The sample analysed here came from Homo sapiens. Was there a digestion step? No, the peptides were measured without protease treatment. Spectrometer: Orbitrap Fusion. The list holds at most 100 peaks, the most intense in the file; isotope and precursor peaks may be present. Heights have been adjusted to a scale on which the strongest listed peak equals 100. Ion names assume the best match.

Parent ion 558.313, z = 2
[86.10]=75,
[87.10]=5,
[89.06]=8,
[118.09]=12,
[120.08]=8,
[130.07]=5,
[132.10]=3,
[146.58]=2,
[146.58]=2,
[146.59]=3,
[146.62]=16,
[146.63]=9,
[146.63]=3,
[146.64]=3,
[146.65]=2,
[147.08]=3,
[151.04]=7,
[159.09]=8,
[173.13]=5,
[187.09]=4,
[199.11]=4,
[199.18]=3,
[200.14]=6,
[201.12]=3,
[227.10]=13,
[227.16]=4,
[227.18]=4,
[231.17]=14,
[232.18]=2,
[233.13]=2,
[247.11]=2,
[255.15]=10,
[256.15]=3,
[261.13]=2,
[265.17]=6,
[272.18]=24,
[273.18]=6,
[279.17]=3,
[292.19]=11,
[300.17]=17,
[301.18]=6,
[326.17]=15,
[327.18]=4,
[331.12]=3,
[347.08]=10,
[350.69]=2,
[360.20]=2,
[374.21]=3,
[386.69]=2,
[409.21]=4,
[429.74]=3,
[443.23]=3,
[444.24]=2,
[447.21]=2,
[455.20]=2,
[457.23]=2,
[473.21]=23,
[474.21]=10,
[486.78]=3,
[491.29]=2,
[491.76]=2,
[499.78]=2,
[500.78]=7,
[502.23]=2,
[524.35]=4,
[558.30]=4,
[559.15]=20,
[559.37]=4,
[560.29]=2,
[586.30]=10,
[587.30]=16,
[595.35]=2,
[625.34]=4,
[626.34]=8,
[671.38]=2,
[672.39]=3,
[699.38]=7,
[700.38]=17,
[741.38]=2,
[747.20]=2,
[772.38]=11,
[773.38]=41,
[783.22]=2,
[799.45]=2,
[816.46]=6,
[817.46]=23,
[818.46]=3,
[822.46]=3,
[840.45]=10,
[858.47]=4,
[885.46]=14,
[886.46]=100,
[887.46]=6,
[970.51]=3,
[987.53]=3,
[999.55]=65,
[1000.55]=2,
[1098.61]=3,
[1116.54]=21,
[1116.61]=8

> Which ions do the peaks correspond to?
y1 (118.09) | y2 (231.17) | y4 (491.29) | y7 (816.46) | b2 (300.17) | b5 (625.34) | b6 (772.38) | b7 (885.46) | a2 (272.18) | PEV internal (326.17) | VM[Oxidation]I internal (360.20) | M[Oxidation]IL internal (374.21) | PEVM[Oxidation] internal (473.21) | PEVM[Oxidation]I internal (586.30) | PEVM[Oxidation]IL internal (699.38) | L/I immonium (86.10) | W immonium (159.09) | L/I immonium+i (87.10) | y2+i (232.18) | a2+i (273.18) | b2+i (301.18) | PEV internal+i (327.18) | PEVM[Oxidation] internal+i (474.21)

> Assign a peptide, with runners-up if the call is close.
1. WLPEVM[Oxidation]ILV (confidence 0.99)

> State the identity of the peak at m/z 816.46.
Ion y7 is the peak at m/z 816.46: the last 7 residues (PEVMILV), charge 1+.